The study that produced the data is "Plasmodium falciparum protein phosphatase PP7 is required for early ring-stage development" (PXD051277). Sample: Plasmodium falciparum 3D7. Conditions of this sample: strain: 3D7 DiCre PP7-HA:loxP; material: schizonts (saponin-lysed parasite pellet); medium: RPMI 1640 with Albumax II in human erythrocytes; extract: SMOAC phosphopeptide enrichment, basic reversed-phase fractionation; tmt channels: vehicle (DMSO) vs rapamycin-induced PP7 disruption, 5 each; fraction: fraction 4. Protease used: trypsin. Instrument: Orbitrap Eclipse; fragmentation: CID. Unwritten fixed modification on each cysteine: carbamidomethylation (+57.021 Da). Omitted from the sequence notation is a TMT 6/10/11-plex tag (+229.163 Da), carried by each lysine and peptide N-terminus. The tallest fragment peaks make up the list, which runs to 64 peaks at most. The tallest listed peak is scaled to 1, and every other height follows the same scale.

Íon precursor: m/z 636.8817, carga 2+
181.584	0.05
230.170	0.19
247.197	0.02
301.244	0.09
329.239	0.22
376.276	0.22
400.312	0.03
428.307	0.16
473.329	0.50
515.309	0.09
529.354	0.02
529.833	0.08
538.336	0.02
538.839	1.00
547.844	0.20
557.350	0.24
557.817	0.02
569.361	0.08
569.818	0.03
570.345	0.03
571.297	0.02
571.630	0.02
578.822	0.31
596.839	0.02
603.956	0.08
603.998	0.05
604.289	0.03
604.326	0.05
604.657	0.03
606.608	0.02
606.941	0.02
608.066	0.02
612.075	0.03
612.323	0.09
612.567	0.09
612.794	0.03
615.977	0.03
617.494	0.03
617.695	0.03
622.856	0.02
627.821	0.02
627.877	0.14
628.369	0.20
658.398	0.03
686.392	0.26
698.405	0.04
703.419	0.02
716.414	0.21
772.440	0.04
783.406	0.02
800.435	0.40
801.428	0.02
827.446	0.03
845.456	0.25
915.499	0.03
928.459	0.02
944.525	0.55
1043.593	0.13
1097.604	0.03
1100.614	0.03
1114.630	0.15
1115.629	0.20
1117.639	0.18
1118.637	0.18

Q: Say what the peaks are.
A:
- 230.170: whole tag
- 301.244: a1+
- 329.239: b1+
- 376.276: y1+
- 400.312: a2+
- 428.307: b2+
- 473.329: y2+
- 529.354: a3+
- 557.350: b3+
- 569.361: y3-H2O+
- 570.345: y3-NH3+
- 627.877: p-H2O++
- 628.369: p-NH3++
- 658.398: a4+
- 686.392: b4+
- 698.405: y4-H2O+
- 716.414: y4+
- 772.440: a5+
- 783.406: b5-NH3+
- 800.435: b5+
- 827.446: y5-H2O+
- 845.456: y5+
- 944.525: y6+

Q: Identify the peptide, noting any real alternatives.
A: VVEENPK
Match probability: 0.99

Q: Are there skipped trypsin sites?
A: Count: 0.

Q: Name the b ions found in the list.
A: b1, b2, b3, b4 and b5.

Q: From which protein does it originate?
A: Elongation factor 1-alpha (PF3D7_1357000, Q8I0P6), residues 372 to 378.